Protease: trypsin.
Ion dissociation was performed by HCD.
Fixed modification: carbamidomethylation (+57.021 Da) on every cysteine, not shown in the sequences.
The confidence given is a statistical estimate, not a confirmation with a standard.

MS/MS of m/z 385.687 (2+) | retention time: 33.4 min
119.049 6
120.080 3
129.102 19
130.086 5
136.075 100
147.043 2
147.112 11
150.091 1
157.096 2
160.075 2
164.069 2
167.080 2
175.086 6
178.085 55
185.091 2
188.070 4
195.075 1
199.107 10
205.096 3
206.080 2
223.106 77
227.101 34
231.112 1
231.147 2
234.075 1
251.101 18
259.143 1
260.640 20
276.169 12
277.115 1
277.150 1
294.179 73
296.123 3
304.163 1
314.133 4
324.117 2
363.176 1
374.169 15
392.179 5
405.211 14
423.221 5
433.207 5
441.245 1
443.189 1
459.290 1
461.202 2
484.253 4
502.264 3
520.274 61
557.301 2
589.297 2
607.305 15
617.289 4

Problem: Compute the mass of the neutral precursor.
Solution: That works out to 769.359 Da: (m/z − 1.00728) × 2.

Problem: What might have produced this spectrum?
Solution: YSPEFK - 99%

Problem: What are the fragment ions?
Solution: 147.112 y1 | 294.179 y2 | 423.221 y3 | 520.274 y4 | 260.640 y4^2+ | 607.305 y5 | 251.101 b2 | 129.102 y1-18 | 130.086 y1-17 | 276.169 y2-18 | 277.150 y2-17 | 405.211 y3-18 | 502.264 y4-18 | 589.297 y5-18 | 223.106 a2 | 157.096 internal SP-28 | 167.080 internal SP-18 | 185.091 internal SP | 199.107 internal PE-28 | 227.101 internal PE | 277.115 internal EF | 296.123 internal SPE-18 | 314.133 internal SPE | 374.169 internal PEF | 461.202 internal SPEF | 120.080 F immonium | 136.075 Y immonium

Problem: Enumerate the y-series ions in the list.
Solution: y1, y2, y3, y4 and y5.